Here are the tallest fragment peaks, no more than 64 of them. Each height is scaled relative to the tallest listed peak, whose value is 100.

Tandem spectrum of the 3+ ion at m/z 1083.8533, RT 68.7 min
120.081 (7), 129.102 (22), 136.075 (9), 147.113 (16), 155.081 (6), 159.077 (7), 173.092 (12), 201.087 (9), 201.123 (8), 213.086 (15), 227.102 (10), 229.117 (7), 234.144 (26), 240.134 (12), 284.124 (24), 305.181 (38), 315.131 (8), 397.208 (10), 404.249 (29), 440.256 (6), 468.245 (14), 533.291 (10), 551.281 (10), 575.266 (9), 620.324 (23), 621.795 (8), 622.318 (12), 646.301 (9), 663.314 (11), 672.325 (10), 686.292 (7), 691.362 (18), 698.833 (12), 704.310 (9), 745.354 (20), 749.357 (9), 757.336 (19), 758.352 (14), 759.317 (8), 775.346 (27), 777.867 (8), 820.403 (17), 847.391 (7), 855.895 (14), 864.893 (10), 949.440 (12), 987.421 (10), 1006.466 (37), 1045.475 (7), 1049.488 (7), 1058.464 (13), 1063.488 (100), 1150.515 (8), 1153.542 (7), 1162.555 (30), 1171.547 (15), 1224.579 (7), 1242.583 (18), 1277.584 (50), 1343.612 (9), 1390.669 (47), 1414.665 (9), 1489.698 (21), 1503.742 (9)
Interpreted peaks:
- 147.11: y1+ +K
- 234.14: y2+ +S
- 305.18: y3+ +A
- 404.25: y4+ +V
- 533.29: y5+ +E
- 620.32: y6+ +S
- 691.36: y7+ +A
- 820.40: y8+ +E
- 949.44: y9+ +E
- 1006.47: y10+ +G
- 1063.49: y11+ +G
- 1162.56: y12+ +V
- 1277.58: y13+ +D
- 1390.67: y14+ +I
- 1503.74: y15+ +I
- 575.27: b5+
- 704.31: b6+ +E
- 775.35: b7+ +A
- 987.42: b9+ +PD
- 1058.46: b10+ +A
- 1171.55: b11+ +L
- 1242.58: b12+ +A
- 621.80: b12++
- 672.33: b13++ +T
- 1414.67: b14+ +A
- 129.10: y1-H2O+
- 1045.48: y11-H2O+
- 240.13: b2-H2O+
- 686.29: b6-H2O+
- 757.34: b7-H2O+
- 1153.54: b11-H2O+
- 1224.58: b12-H2O+
- 663.31: b13-H2O++
- 698.83: b14-H2O++
- 749.36: b15-H2O++
- 777.87: b16-H2O++
- 864.89: b18-H2O++
- 155.08: internal-AT-H2O
- 159.08: internal-TG
- 173.09: internal-AT
- 201.09: internal-EA
- 201.12: internal-SI
- 213.09: internal-PD
- 229.12: internal-ID
- 284.12: internal-APD
- 397.21: internal-PDAL
- 468.25: internal-PDALA
Potential peptides:
#1 EKTTDEAPDALATATGSSIIDVGGEEASEVASK (confidence 0.99)
Calculated monoisotopic mass: 3248.5420 Da | Intensity explained: 82% | Cleavages seen: 24 of 32

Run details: This one is from Drosophila melanogaster. Peptides were generated by digestion with trypsin. Acquired on Q Exactive with HCD.